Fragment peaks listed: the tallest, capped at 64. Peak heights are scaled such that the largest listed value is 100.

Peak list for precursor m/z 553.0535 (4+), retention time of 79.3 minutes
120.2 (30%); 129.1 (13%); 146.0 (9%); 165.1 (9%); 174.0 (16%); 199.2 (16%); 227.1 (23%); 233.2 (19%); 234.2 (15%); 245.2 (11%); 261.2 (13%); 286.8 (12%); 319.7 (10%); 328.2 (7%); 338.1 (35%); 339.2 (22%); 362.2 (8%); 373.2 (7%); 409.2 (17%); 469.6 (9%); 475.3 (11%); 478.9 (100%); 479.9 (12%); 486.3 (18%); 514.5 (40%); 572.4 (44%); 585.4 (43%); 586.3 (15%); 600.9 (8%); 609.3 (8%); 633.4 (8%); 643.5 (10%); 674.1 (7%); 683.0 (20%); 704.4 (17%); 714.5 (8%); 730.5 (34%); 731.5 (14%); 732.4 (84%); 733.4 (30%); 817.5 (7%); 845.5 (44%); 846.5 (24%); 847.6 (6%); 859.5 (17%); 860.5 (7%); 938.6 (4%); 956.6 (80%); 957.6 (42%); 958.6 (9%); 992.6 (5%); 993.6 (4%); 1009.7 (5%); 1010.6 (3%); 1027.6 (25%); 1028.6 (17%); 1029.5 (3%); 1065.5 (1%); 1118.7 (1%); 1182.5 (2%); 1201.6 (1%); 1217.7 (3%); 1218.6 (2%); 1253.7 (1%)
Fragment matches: y2 +SK at 234.2, y3 +K at 362.2, y4 +L at 475.3, y5 +P at 572.4, y5++ at 286.8, y6 +A at 643.5, y7 +S at 730.5, y8 +E at 859.5, y9 +P at 956.6, y9++ at 478.9, y9+++ at 319.7, y10 +A at 1027.6, y10++ at 514.5, y11 +W[+3.9949] at 1217.7, y11++ at 609.3, y12++ +F at 683.0, b3 +KED at 373.2, b4 +L at 486.3, b5 +V at 585.4, b6 +F at 732.4, b7 +I at 845.5, b8 +F at 992.6, b9 +W[+3.9949] at 1182.5, b10 +A at 1253.7, y1-H2O at 129.1, y9-H2O at 938.6, b6-H2O at 714.5, a6 at 704.4, a7 at 817.5, imm(F) at 120.2, b5 M+1 at 586.3, y7 M+1 at 731.5, b6 M+1 at 733.4, b7 M+1 at 846.5, y8 M+1 at 860.5, y9 M+1 at 957.6, y10 M+1 at 1028.6, y11 M+1 at 1218.6
Peptide: KEDLVFIFW[+3.9949]APESAPLKSK
Confidence: fairly confident
Molecular formula: C105H161N23O29; Error: +0.8 ppm; Intensity explained: 76%; Bonds covered: 15 of 18; Residues the ladder does not order: K1-D3, S18-K19

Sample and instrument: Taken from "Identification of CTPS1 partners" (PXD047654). Organism of origin: Homo sapiens. Recorded for this sample: strain: HEK293T; material: cells; extract: GFP-Trap immunoprecipitate, on-bead tryptic digest. Cleavage enzyme: trypsin. Peptides were fragmented with HCD and the spectra were recorded on Orbitrap Fusion. Fragments were measured at unit resolution, so match them within 0.5 m/z.